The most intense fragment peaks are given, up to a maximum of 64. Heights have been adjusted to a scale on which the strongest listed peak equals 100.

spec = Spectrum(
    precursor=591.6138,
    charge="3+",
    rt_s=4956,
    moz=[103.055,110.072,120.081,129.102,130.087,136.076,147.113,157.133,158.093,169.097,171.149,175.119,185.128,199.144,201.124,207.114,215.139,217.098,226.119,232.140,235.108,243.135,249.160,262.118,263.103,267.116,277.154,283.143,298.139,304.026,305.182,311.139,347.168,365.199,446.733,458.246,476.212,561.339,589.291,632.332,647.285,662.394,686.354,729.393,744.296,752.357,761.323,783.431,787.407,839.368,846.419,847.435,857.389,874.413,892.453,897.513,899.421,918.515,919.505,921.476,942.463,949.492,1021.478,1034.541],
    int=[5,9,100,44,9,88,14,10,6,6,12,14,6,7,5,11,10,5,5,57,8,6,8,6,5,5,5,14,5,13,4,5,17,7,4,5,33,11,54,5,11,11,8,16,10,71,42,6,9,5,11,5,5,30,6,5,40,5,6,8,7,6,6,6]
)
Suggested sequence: KTGMGGDNIFYLEN[Deamidated]GR - near certain, 99%
Formula: C76H117N21O26S
Calculated mass: 1771.8199 Da
Precursor error: -0.2 ppm
Matched intensity: 66%
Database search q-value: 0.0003
Interpreted peaks: 120.081 = Imm-F, 136.076 = Imm-Y, 158.093 = y1-NH3, 175.119 = y1, 215.139 = internal-LE-CO, 232.140 = y2, 243.135 = internal-LE, 249.160 = internal-YL-CO, 277.154 = internal-YL, 283.143 = internal-FY-CO, 311.139 = internal-FY, 347.168 = y3, 476.212 = y4, 589.291 = y5, 647.285 = b7, 744.296 = b8-NH3, 752.357 = y6, 761.323 = b8, 846.419 = a9, 857.389 = b9-NH3, 874.413 = b9, 899.421 = y7, 1021.478 = b10

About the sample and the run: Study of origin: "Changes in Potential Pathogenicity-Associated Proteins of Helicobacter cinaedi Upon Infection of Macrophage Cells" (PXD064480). Organism of origin: Helicobacter cinaedi CCUG 18818 = ATCC BAA-847. Sample conditions: strain: ATCC BAA-847. Protease: trypsin. Acquisition was done on Q Exactive HF.